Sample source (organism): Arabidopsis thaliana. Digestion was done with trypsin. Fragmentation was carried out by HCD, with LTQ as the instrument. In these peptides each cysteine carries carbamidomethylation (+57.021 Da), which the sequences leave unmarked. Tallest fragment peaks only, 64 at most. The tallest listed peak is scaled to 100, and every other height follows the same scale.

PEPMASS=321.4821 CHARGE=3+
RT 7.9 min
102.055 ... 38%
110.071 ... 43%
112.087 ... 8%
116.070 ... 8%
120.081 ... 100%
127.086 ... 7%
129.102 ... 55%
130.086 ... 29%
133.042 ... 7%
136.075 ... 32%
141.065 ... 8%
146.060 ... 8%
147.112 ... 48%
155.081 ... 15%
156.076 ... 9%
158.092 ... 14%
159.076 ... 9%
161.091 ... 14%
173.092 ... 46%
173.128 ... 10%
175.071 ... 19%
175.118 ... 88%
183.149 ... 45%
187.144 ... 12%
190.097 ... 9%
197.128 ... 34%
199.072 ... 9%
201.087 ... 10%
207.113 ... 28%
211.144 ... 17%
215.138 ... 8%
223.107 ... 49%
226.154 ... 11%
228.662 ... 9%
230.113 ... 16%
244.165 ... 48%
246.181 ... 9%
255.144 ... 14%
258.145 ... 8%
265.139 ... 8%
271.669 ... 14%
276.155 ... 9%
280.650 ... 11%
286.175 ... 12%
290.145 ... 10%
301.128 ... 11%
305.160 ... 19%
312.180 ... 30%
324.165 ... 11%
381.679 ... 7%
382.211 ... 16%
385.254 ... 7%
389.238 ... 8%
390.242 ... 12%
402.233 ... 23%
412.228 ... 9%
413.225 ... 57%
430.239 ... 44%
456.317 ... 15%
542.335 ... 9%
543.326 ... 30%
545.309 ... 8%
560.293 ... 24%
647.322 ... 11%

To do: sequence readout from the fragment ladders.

The precursor sits at m/z 321.4821 with charge 3+, so the neutral mass is 961.424 Da.

Take water plus a proton (19.018) as the start and read the y series from the C-terminus:
y1 175.118: +156.100 = R
y2 312.180: +137.062 = H
y3 413.225: +101.045 = T
y4 560.293: +147.068 = F
y5 647.322: +87.029 = S
Last y -> MH+ (whole peptide): 315.11 = a mass that would fit E + W

Result: [315.11 Da]SFTHR, incomplete where a mass is shown.

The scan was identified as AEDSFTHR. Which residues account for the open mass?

315.11: AED, 315.107 by calculation
Whole peptide: calculated 961.425 Da, measured 961.424.

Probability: 99%
Identified fragments: 175.118 [y1], 312.180 [y2], 413.225 [y3], 207.113 [y3++], 560.293 [y4], 280.650 [y4++], 647.322 [y5], 324.165 [y5++], 381.679 [y6++], 201.087 [b2], 158.092 [y1-NH3], 173.092 [a2], 102.055 [imm. E], 110.071 [imm. H], 112.087 [imm. R-NH3], 120.081 [imm. F]